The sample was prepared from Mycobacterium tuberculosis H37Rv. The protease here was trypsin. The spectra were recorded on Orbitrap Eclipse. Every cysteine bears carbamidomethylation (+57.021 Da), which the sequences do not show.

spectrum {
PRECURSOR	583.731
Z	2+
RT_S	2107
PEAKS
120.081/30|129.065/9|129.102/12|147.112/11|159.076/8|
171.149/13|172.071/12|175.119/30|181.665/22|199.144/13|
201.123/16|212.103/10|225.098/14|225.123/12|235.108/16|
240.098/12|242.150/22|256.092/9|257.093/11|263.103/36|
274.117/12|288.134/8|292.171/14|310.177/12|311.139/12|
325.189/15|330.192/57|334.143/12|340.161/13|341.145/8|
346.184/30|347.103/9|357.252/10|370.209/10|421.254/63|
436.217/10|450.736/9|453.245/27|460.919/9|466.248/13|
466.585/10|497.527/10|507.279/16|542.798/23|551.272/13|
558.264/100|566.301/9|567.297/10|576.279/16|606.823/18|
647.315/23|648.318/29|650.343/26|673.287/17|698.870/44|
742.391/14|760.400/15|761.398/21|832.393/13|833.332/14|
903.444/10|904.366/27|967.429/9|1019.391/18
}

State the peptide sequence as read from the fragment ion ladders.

Precursor record: m/z 583.731 | charge 2+ | neutral mass 1165.447 Da.

y series (read from the C-terminus; start 19.018, water plus a proton):
y1 175.119: +156.101 = R
y3 346.184: +171.065 = possibly G + N
y5 558.264: +212.080 = possibly D + P
y6 673.287: +115.023 = D
y7 833.332: +160.045 = C(+57.02)
y8 904.366: +71.034 = A
y9 1019.391: +115.025 = D
Intact peptide (MH+) less the final y ion: 147.06 = F

Beginning at a proton (1.007), read the b ions from the N-terminus:
b2 263.103: +262.096 = possibly D + F, or M + M
b3 334.143: +71.040 = A

Sequence with mass gaps: FDACD(212.080 Da)(171.065 Da)R.

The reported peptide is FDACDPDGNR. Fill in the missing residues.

Gap 212.080 -> PD (212.080)
Gap 171.065 -> GN (171.064)
The peptide's calculated mass is 1165.446 Da.

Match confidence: very strong, 99%
Peak labels: 175.119 is y1+, 346.184 is y3+, 558.264 is y5+, 673.287 is y6+, 833.332 is y7+, 904.366 is y8+, 1019.391 is y9+, 263.103 is b2+, 334.143 is b3+, 235.108 is a2+, 347.103 is DAC internal, 120.081 is F immonium